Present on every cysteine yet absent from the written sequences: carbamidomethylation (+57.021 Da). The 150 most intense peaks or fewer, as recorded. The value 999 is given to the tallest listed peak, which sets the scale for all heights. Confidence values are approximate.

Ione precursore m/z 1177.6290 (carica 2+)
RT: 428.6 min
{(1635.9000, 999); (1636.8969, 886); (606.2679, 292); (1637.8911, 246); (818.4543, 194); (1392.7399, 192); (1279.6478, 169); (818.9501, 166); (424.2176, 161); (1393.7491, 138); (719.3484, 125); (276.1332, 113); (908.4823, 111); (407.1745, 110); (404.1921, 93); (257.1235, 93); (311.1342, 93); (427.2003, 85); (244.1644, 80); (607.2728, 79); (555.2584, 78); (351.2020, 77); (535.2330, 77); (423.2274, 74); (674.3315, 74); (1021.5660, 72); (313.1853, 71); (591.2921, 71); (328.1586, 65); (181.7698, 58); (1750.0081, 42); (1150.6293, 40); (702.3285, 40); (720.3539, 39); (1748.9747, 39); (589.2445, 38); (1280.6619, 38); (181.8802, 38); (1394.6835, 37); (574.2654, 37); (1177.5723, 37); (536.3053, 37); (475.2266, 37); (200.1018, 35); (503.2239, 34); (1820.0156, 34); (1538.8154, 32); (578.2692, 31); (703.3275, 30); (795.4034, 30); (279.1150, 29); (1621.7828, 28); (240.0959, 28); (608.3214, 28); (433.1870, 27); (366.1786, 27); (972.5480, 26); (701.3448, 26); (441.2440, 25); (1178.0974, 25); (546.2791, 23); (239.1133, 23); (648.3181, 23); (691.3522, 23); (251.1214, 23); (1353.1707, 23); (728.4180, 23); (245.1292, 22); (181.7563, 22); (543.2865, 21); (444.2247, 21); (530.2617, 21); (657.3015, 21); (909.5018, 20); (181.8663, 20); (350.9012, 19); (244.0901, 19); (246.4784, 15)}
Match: MFQQALPPEVIQMIIEELPK - strong
Theoretical neutral mass: 2353.2426 Da | Bonds covered: 8 of 19 | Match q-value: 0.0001 | From protein: Translocase of outer mitochondrial membrane 20 (TRIADDRAFT_57314, B3RZ37) | Residues: 112-131 | Order taken from the database: M1-F2, P7-Q12, M13-I14, I15-L18, P19-K20
Labelled peaks: [(200.10, "internal QA"), (244.16, "y2"), (245.13, "internal MI"), (251.12, "a2"), (257.12, "internal QQ"), (276.13, "internal FQ"), (279.12, "b2"), (313.19, "internal QAL"), (328.16, "internal QQA"), (404.19, "internal FQQ"), (407.17, "b3"), (441.24, "internal QQAL"), (475.23, "internal FQQA"), (535.23, "b4"), (536.31, "internal PPEVI"), (589.24, "b5-NH3"), (606.27, "b5"), (607.27, "b5 M+1"), (701.34, "b6-H2O"), (702.33, "b6-NH3"), (703.33, "b6-NH3 M+1"), (719.35, "b6"), (720.35, "b6 M+1"), (728.42, "y6"), (818.45, "y14^2+"), (818.95, "y14^2+ M+1"), (972.55, "y8"), (1635.90, "y14"), (1636.90, "y14 M+1"), (1637.89, "y14 M+2"), (1748.97, "y15"), (1820.02, "y16")]

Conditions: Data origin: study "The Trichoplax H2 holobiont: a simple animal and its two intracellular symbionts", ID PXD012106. The sample was sourced from Trichoplax sp. H2. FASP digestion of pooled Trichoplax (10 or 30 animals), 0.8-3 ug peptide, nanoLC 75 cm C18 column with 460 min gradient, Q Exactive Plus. Sample conditions: material: whole animals. Proteins were subjected to digestion with trypsin. Fragment ions were generated by HCD.